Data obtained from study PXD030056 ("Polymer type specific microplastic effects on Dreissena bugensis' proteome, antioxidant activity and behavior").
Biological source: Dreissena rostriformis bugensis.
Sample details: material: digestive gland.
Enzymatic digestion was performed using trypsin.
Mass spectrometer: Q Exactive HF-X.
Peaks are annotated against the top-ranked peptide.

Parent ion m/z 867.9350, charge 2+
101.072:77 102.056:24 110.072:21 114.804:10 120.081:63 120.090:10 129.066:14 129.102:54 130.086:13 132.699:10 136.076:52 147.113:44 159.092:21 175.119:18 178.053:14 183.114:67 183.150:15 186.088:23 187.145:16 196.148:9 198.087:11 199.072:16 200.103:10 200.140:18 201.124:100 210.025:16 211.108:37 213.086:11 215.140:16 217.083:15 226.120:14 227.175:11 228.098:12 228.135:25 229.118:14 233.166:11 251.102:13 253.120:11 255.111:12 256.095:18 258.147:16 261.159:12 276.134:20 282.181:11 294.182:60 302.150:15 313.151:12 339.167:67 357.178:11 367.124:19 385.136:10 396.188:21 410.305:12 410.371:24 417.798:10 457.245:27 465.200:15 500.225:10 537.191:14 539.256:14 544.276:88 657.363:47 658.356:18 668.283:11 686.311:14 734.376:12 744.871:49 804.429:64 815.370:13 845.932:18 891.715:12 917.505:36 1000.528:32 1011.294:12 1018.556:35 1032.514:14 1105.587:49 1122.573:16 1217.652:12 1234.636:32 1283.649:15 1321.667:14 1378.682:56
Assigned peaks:
- 147.113: y1
- 294.182: y2
- 457.245: y3
- 544.276: y4
- 657.363: y5
- 804.429: y6
- 917.505: y7
- 1018.556: y8
- 1105.587: y9
- 1234.636: y10
- 1321.667: y11
- 1378.682: y12
- 229.118: b2
- 357.178: b3
- 129.102: y1-H2O
- 130.086: y1-NH3
- 744.871: y13-H2O^2
- 211.108: b2-H2O
- 339.167: b3-H2O
- 396.188: b4-H2O
- 102.056: a1
- 201.124: a2
- 186.088: QG internal
- 187.145: TL-CO internal
- 199.072: SE-H2O internal
- 200.140: VQ-CO internal
- 215.140: TL internal
- 217.083: SE internal
- 228.135: VQ internal
- 233.166: LF-CO internal
- 251.102: SY internal
- 261.159: LF internal
- 101.072: imm(Q)
- 120.081: imm(F)
- 136.076: imm(Y)
Sequence: EVQGSESTLFLSYFK
Posterior probability: 99%
Could also be: none close
Theoretical neutral mass: 1733.8512 Da | Explained intensity: 64% | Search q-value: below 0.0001 | Protein match: HP domain-containing protein (DPMN_188841, A0A9D4IBQ5) | Residues the ladder does not order: E1-V2